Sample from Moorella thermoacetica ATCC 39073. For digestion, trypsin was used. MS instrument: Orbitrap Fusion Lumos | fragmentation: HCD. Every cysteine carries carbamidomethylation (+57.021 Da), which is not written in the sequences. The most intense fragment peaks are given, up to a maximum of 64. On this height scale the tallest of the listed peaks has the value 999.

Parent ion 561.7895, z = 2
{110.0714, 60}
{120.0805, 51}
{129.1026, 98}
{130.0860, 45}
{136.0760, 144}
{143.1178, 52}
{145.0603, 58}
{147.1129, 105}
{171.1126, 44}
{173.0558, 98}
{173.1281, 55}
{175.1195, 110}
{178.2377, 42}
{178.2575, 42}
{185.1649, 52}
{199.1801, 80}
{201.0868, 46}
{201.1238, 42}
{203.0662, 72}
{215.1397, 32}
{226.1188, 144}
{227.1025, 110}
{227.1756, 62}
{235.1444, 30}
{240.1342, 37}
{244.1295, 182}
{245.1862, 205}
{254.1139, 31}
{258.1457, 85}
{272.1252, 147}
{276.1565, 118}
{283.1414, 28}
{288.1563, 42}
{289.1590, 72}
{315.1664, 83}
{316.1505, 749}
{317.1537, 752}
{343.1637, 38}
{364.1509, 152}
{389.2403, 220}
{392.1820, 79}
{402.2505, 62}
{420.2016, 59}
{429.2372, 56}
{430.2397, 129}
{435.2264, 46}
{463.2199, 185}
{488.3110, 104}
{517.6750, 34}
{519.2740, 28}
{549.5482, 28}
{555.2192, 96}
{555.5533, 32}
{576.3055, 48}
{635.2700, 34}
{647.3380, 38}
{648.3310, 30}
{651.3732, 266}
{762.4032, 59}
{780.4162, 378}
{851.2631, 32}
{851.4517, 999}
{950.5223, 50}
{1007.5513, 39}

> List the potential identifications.
N[Deamidated]GVAEYVIEK (99%)

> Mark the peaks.
129.1026 y1-H2O+
130.0860 y1-NH3+
136.0760 Y immonium
143.1178 internal VA-CO
145.0603 a2+
147.1129 y1+
171.1126 internal VA
173.0558 b2+
201.0868 internal AE
244.1295 a3+
254.1139 b3-H2O+
258.1457 y2-H2O+
272.1252 b3+
276.1565 y2+
315.1664 a4+
343.1637 b4+
364.1509 internal AEY
389.2403 y3+
392.1820 internal EYV
463.2199 internal VAEY
488.3110 y4+
635.2700 b6+
651.3732 y5+
762.4032 y6-H2O+
780.4162 y6+
851.4517 y7+
950.5223 y8+
1007.5513 y9+

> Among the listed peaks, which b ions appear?
b2, b3, b4 and b6.

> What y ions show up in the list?
y1, y2, y3, y4, y5, y6, y7, y8 and y9.

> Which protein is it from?
Glutamate synthase (NADPH) GltB2 subunit (Moth_1179, Q2RJ96), residues 203 to 212 (shared; other genes: 3).